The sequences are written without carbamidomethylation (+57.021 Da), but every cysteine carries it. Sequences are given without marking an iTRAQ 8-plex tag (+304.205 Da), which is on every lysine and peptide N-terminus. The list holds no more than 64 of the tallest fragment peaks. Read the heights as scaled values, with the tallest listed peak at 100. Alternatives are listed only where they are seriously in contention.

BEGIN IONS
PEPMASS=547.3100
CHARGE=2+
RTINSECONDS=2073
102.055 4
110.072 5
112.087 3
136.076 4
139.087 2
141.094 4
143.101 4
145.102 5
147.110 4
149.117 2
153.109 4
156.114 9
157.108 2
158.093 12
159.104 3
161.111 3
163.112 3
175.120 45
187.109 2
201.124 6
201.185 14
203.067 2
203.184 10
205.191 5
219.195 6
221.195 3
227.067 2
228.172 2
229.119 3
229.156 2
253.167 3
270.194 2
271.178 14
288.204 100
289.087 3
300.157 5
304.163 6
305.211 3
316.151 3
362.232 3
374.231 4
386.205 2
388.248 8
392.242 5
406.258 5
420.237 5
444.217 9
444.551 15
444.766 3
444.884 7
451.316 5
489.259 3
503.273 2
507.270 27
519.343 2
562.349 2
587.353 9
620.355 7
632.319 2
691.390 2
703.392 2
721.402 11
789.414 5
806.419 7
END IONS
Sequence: SDLADLR (likely, 80%) or SDIADIR (long shot, 15%)
Ion assignments, assuming the first:
112.09  immonium R-17
157.11  y1-18
158.09  y1-17
175.12  y1
229.12  y4-17^2+
270.19  y2-18
271.18  y2-17
288.20  y2
300.16  int. DLA
305.21  tag ion
386.21  y3-17
392.24  b1
489.26  b2-18
507.27  b2
587.35  y5
620.36  b3
691.39  b4
806.42  b5

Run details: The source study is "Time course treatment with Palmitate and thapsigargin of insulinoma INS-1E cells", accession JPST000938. Sample source (organism): Rattus rattus. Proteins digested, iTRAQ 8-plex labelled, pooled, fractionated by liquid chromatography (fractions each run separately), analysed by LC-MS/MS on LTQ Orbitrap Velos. Experimental condition: material: INS-1E insulinoma cells; strain: INS-1E. The protein sample was treated with trypsin for digestion. Acquisition details: instrument LTQ Orbitrap Velos, fragmentation HCD.